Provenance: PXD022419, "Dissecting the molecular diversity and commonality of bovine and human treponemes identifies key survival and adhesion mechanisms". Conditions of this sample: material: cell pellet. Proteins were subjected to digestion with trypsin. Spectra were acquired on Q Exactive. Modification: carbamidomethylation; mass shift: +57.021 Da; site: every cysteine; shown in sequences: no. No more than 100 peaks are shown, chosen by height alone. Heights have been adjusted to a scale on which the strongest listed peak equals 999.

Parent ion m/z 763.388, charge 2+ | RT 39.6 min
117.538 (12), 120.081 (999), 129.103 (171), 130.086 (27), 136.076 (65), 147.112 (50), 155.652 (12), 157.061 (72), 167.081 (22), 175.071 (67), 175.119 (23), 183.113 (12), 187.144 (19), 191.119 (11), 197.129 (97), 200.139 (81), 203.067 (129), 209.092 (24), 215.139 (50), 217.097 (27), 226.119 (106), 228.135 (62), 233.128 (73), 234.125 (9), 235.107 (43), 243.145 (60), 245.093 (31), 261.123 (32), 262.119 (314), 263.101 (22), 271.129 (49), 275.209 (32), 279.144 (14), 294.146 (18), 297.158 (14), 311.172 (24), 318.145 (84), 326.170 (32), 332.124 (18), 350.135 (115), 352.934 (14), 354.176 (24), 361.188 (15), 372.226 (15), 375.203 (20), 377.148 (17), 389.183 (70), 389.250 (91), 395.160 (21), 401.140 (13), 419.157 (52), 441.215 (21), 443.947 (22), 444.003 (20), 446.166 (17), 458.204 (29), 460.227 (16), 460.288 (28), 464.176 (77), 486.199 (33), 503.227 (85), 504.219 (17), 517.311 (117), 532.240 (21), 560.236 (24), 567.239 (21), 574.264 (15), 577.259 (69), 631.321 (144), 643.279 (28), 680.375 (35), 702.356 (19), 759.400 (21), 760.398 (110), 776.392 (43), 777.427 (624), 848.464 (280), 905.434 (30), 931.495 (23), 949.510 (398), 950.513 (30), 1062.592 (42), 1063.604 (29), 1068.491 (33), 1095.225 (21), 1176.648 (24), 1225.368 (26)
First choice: SDFNLTAPYGANKK
Chance of being right: 0.99
PTMs: none
Molecular formula: C68H104N18O22
Monoisotopic mass: 1524.7573 Da
Explained intensity: 82%
From protein: Large ribosomal subunit protein uL15 (rplO, A0A0B7GXM8)
Location: 2-15
Measured neutral mass: 1524.761 Da
Stretches of unproven order: S1-D2
Peak assignments: y1 = 147.11, y2 = 275.21, y3 = 389.25, y4 = 460.29, y5 = 517.31, y6 = 680.38, y7 = 777.43, y8 = 848.46, y9 = 949.51, y10 = 1062.59, y11 = 1176.65, b2 = 203.07, b3 = 350.14, b4 = 464.18, b5 = 577.26, y1-H2O = 129.10, y1-NH3 = 130.09, y3-NH3 = 372.23, y7-NH3 = 760.40, y9-H2O = 931.50, b3-H2O = 332.12, b4-H2O = 446.17, b5-NH3 = 560.24, a2 = 175.07, int LT-CO = 187.14, int LT-H2O = 197.13, int NL-CO = 200.14, int LT = 215.14, int NL = 228.14, int PY-CO = 233.13, int FN-CO = 234.13, int DF-CO = 235.11, int NK = 243.15, int PY = 261.12, int FN = 262.12, int DF = 263.10, int PYG = 318.15, int FNL = 375.20, int DFN = 377.15, int APYG = 389.18, int PYGAN = 503.23, int PYGANK = 631.32, Imm-F = 120.08, Imm-Y = 136.08, y9 M+1 = 950.51, y10 M+1 = 1063.60